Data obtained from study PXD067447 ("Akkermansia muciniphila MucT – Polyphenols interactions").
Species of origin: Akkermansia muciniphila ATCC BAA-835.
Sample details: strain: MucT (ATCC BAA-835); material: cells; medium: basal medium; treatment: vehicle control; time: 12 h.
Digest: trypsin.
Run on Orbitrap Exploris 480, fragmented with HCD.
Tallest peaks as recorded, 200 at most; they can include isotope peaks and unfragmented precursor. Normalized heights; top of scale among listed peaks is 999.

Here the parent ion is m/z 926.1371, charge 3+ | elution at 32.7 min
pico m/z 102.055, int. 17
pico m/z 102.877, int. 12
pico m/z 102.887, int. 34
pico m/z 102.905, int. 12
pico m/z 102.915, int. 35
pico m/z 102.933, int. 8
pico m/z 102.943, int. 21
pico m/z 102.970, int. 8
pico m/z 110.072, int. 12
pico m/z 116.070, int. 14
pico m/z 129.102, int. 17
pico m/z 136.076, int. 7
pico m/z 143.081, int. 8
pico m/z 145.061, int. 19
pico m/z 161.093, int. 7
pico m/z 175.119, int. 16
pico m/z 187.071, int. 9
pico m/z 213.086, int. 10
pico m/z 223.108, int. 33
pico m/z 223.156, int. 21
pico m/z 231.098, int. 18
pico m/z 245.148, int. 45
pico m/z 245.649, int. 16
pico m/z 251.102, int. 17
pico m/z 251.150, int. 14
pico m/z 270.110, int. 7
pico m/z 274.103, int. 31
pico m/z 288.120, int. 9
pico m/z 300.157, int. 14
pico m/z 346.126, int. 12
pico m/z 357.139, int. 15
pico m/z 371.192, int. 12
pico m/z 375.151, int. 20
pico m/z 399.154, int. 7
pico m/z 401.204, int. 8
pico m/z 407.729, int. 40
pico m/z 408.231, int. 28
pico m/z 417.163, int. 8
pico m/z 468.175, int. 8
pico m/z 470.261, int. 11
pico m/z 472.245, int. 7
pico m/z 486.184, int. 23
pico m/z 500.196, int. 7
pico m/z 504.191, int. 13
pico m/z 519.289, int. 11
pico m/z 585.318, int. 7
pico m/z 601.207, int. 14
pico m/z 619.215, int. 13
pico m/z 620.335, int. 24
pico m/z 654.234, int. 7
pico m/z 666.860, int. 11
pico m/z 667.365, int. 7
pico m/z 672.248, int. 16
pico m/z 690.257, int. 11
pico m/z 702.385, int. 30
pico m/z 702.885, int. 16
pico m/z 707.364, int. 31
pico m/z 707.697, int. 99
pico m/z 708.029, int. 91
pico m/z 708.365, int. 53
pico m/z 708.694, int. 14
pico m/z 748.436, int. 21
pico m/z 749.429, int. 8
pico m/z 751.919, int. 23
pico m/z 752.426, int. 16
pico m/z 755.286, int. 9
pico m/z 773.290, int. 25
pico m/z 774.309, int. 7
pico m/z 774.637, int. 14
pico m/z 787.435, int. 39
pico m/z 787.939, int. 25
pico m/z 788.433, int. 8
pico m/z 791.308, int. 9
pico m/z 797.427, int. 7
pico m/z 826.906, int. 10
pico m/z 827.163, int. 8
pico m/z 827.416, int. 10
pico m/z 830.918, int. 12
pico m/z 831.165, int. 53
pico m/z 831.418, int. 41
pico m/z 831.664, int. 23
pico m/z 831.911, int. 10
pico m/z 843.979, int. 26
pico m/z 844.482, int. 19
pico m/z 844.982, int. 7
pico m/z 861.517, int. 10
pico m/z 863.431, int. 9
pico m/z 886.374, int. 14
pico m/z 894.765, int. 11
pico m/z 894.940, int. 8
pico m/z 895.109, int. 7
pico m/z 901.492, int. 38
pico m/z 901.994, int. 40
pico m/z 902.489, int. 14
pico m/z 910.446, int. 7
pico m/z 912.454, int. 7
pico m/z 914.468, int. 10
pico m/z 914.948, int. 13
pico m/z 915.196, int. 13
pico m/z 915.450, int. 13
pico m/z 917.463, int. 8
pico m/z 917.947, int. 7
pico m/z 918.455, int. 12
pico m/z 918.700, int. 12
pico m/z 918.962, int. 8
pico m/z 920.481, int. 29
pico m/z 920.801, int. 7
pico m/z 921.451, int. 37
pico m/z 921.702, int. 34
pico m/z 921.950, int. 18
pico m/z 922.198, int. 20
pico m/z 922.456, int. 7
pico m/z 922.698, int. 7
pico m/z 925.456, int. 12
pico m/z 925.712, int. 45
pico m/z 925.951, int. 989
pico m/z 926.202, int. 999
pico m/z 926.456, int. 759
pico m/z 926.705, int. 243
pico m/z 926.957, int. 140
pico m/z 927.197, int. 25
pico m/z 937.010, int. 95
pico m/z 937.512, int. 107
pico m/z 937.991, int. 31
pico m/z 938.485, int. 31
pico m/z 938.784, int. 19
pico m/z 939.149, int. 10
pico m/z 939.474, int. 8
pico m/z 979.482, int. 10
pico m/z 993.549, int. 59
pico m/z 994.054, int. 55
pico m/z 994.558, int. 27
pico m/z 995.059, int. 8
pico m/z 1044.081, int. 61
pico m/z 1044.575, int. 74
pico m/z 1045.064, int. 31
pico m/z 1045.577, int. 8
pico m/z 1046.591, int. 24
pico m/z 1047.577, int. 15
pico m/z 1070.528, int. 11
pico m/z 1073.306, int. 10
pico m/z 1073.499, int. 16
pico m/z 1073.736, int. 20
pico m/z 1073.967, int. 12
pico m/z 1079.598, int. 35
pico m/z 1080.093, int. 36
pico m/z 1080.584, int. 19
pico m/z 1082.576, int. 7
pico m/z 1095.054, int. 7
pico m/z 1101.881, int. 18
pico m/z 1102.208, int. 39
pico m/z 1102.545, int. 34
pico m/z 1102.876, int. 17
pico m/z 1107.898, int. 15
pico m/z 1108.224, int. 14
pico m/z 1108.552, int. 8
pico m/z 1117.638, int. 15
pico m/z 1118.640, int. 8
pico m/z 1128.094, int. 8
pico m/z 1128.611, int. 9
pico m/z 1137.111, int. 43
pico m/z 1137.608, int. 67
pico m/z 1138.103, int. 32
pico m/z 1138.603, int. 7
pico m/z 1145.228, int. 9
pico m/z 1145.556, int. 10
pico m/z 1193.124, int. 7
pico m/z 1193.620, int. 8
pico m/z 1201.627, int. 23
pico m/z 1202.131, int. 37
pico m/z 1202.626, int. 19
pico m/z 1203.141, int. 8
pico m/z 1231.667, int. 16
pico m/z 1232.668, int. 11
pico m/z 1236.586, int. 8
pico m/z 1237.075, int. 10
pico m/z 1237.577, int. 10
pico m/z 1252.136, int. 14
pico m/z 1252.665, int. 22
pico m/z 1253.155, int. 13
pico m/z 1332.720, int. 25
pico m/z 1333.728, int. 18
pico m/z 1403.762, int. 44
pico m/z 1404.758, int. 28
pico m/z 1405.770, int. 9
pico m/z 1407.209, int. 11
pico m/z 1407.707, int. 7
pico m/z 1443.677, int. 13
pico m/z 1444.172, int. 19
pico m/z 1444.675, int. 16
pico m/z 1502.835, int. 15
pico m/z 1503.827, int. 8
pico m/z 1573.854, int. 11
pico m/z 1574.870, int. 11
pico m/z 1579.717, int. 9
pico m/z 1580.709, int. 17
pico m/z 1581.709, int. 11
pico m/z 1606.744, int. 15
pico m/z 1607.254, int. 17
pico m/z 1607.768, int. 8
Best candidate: SGETEDATIADIAVATNAGQIKTGSLSR 0.99
Calculated mass: 2775.3886 Da; Precursor error: +0.3 ppm; Share of listed intensity explained: 26%; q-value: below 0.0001
Peak annotations: 175.119 y1, 519.289 y5, 620.335 y6, 748.436 y7, 861.517 y8, 1046.591 y10, 1117.638 y11, 1231.667 y12, 1332.720 y13, 666.860 y13^2, 1403.762 y14, 702.385 y14^2, 1502.835 y15, 751.919 y15^2, 1573.854 y16, 787.435 y16^2, 843.979 y17^2, 901.492 y18^2, 937.010 y19^2, 993.549 y20^2, 1044.081 y21^2, 1079.598 y22^2, 1137.111 y23^2, 1201.627 y24^2, 1252.136 y25^2, 145.061 b2, 274.103 b3, 375.151 b4, 504.191 b5, 619.215 b6, 690.257 b7, 791.308 b8, 1128.094 y23-H2O^2, 1128.611 y23-NH3^2, 1193.124 y24-NH3^2, 357.139 b4-H2O, 486.184 b5-H2O, 601.207 b6-H2O, 672.248 b7-H2O, 773.290 b8-H2O, 886.374 b9-H2O, 1070.528 b22-NH3^2, 187.071 internal GE, 213.086 internal ET-H2O, 231.098 internal ET, 270.110 internal GET-H2O, 288.120 internal GET, 300.157 internal IAD, 346.126 internal TED, 371.192 internal ADIA, 401.204 internal DATI, 417.163 internal GETE, 102.055 imm E, 667.365 y13^2 iso1, 702.885 y14^2 iso1, 752.426 y15^2 iso1, 787.939 y16^2 iso1, 844.482 y17^2 iso1, 844.982 y17^2 iso2, 901.994 y18^2 iso1, 902.489 y18^2 iso2, 937.512 y19^2 iso1, 994.054 y20^2 iso1, 994.558 y20^2 iso2, 995.059 y20^2 iso3, 1044.575 y21^2 iso1, 1080.093 y22^2 iso1, 1118.640 y11 iso1, 1137.608 y23^2 iso1, 1138.103 y23^2 iso2, 1138.603 y23^2 iso3, 1193.620 y24-NH3^2 iso1, 1202.131 y24^2 iso1, 1202.626 y24^2 iso2, 1232.668 y12 iso1, 1333.728 y13 iso1, 1404.758 y14 iso1, 1405.770 y14 iso2, 1503.827 y15 iso1, 1574.870 y16 iso1